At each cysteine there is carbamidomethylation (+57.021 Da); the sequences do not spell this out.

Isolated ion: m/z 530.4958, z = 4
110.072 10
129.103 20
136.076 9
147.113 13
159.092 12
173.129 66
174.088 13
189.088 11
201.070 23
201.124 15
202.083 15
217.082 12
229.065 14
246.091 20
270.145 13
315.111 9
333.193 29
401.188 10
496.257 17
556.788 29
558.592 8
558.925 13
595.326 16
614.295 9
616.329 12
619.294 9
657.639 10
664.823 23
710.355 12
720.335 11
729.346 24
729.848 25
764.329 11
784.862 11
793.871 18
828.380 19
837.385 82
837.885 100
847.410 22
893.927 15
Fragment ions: y13^2+ M+1 at 837.885 | y13^2+ at 837.385 | int(SL-28) at 173.129 | y8^2+ at 556.788 | y2 at 333.193 | y11^2+ M+1 at 729.848 | y11^2+ at 729.346 | y10^2+ at 664.823 | y6 at 847.410 | y1-18 at 129.103 | b2 at 246.091 | y13-18^2+ at 828.380 | y12^2+ at 793.871 | y3 at 496.257 | y4 at 595.326 | y14^2+ at 893.927 | int(NS) at 202.083 | int(SL) at 201.124 | b2-17 at 229.065 | y1 at 147.113 | int(NS-28) at 174.088 | y13^3+ M+1 at 558.925 | y5 at 710.355 | Imm-W at 159.092 | int(SE) at 217.082 | y12-18^2+ at 784.862 | y11-18^2+ at 720.335 | int(SE-28) at 189.088 | Imm-H at 110.072 | y9^2+ at 614.295 | b3-18 at 315.111 | Imm-Y at 136.076 | y13^3+ at 558.592
Rank 1: MNSLSEETDHKHDVYWK (secure, 99%)
Modifications: none
Chemical formula: C92H135N25O31S
Error: +3.0 ppm
Bonds covered: 14 of 16
Species: Homo sapiens
Residues whose order the peaks leave open: M1-N2, H10-K11

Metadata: The sample derives from Homo sapiens. Fragmentation = HCD.